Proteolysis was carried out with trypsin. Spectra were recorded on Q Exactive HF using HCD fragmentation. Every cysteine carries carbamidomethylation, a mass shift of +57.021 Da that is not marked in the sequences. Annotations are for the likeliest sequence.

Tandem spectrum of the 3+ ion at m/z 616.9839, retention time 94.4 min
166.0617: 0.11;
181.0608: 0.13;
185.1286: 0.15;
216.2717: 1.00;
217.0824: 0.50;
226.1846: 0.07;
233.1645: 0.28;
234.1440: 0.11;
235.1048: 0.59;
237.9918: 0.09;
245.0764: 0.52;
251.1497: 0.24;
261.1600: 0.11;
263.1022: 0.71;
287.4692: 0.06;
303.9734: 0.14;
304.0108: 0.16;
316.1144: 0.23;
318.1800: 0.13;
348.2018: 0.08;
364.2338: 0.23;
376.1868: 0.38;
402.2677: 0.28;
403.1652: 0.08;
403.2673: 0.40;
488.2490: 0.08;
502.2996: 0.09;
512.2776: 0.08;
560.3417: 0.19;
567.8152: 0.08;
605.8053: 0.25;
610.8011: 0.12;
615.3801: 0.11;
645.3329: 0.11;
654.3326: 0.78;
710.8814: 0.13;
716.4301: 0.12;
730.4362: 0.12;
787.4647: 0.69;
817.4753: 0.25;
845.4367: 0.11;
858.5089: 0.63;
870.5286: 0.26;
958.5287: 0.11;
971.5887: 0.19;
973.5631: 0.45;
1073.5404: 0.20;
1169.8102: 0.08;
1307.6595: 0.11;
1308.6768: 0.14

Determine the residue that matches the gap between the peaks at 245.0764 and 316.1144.
Between the peaks lies a gap of 71.0380, matching alanine (A), for which the residue mass is 71.0371.

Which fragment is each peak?
a2 (217.0824), b2 (245.0764), b3 (316.1144), int(IPH) (348.2018), y4 (502.2996), y10^2 (605.8053), y11-H2O^2 (645.3329), y11^2 (654.3326), y12^2 (710.8814), y7 (845.4367), y8 (958.5287), y9 (1073.5404), y11 (1307.6595)

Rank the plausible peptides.
DEALIPHDLDVEDVLR
Conf.: very strong, 99%
Probably mixed in: DFLAGGIAAAISK, charge 2, m/z 617.35; its peaks: y2 (234.1440), b2 (263.1022), b3 (376.1868), y6 (560.3417), y9 (787.4647), y10 (858.5089), y11 (971.5887)